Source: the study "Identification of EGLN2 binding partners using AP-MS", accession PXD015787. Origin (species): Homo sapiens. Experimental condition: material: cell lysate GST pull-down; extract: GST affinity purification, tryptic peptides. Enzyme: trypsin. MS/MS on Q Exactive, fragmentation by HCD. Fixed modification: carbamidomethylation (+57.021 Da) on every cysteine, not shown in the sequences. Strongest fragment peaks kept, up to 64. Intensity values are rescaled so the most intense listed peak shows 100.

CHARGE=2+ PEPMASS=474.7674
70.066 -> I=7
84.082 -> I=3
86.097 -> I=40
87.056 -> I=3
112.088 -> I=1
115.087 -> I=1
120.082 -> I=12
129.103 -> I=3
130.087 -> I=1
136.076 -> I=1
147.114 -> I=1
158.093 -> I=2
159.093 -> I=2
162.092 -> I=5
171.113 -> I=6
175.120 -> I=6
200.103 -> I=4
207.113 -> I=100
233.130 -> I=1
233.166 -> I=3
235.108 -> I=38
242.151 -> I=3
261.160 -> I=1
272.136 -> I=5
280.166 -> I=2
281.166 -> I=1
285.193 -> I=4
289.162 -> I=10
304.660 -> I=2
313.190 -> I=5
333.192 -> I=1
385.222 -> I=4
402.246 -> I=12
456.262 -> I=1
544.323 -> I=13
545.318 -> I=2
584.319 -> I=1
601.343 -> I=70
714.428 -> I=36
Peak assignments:
| m/z | ion |
|---|---|
| 175.12 | y1 +R |
| 289.16 | y3 +GG |
| 402.25 | y4 +L |
| 544.32 | y6 +AA |
| 601.34 | y7 +G |
| 714.43 | y8 +L |
| 235.11 | b2 +SF |
| 158.09 | y1-NH3 |
| 272.14 | y3-NH3 |
| 385.22 | y4-NH3 |
| 456.26 | y5-NH3 |
| 584.32 | y7-NH3 |
| 207.11 | a2 |
| 171.11 | int. LG |
| 200.10 | int. GAA |
| 233.17 | int. FL-CO |
| 242.15 | int. LGA |
| 261.16 | int. FL |
| 313.19 | int. LGAA |
| 86.10 | imm L/I |
| 112.09 | imm R-NH3 |
| 120.08 | imm F |
Top candidate: SFLGAALGGR
Assignment confidence: almost certain
Mods: none | Error: +1.5 ppm | Matched intensity: 90% | Bond coverage: 6 of 9 | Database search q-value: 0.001 | Residues whose order the peaks leave open: S1-F2